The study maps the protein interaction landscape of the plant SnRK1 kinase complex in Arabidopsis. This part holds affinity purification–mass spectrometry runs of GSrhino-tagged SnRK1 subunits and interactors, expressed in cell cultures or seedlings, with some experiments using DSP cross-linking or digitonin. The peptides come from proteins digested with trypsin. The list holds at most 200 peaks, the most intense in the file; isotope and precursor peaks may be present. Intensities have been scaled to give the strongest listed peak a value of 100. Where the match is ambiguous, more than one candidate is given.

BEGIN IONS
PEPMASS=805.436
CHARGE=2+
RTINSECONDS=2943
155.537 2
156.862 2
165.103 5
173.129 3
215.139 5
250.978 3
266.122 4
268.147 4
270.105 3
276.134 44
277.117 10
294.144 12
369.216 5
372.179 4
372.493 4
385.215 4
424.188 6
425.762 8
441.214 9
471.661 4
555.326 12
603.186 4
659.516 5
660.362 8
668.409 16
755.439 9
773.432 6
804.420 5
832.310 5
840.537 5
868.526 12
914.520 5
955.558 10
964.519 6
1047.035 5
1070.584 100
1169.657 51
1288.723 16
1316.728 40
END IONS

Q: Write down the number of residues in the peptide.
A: It contains 14 residues.

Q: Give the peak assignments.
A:
ion	m/z
y2-H2O	276.134
y2-NH3	277.117
y2	294.144
b7-H2O++	369.216
b3	385.215
y3-NH3	424.188
b8-H2O++	425.762
y3	441.214
b5	555.326
b6	668.409
b7	755.439
b8	868.526
b9	955.558
b10	1070.584
b11	1169.657
a12	1288.723
b12	1316.728

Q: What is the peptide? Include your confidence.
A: RVEGIISLSDVFQF 99%

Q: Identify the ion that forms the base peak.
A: For m/z 1070.584, the assignment is b10: the first 10 residues (RVEGIISLSD), charge 1+.

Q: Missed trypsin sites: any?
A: 1, C-terminal to R1.

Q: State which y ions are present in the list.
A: y2 and y3.